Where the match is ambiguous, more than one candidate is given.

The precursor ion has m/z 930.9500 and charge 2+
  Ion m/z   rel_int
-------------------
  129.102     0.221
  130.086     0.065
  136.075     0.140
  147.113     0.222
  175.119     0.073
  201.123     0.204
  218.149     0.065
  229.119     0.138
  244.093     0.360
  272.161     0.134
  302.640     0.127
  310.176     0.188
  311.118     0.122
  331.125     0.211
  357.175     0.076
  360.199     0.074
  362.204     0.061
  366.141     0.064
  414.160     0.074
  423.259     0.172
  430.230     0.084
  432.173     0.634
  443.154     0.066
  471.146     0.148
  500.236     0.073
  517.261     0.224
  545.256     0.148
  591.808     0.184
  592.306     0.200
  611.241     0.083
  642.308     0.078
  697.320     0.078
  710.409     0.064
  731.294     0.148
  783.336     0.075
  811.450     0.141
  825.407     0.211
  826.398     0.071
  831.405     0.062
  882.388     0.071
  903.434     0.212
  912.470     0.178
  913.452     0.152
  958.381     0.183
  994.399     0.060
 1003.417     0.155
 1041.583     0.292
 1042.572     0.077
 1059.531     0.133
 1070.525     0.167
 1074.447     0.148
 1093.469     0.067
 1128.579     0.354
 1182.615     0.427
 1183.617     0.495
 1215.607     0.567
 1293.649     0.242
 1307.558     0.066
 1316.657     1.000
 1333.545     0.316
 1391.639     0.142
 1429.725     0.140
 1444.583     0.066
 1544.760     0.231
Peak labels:
mz,ion
147.113,y1 +K
310.176,y2 +Y
423.259,y3 +L
710.409,y6 +STV
811.450,y7 +T
1128.579,y10 +STE
1215.607,y11 +S
1316.657,y12 +T
1544.760,y14 +DI
432.173,b4
545.256,b5 +I
129.102,y1-H2O
130.086,y1-NH3
414.160,b4-H2O
517.261,a5
331.125,internal SQD
357.175,internal QDI
136.075,imm(Y)
Interpretation: TSQDITSSTETSTVLYK
Confidence in the match: 0.99
Alternative assignments: none close
Mods: none
Formula: C78H129N19O33
Theoretical neutral mass: 1859.9000 Da
Mass error: -7.8 ppm
Share of listed intensity explained: 41%
Cleavages seen: 10 of 16
Protein match: Mucin-16 (MUC16, Q8WXI7)
Protein positions: 9590-9606
Residues whose order the peaks leave open: T1-Q3, S8-E10, S12-V14

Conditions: The sample is from Homo sapiens. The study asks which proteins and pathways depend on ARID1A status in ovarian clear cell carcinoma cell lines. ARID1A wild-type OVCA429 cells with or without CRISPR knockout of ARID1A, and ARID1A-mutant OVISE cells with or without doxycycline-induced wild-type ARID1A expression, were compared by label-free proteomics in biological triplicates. The peptides result from digestion with trypsin. The method of fragmentation was HCD.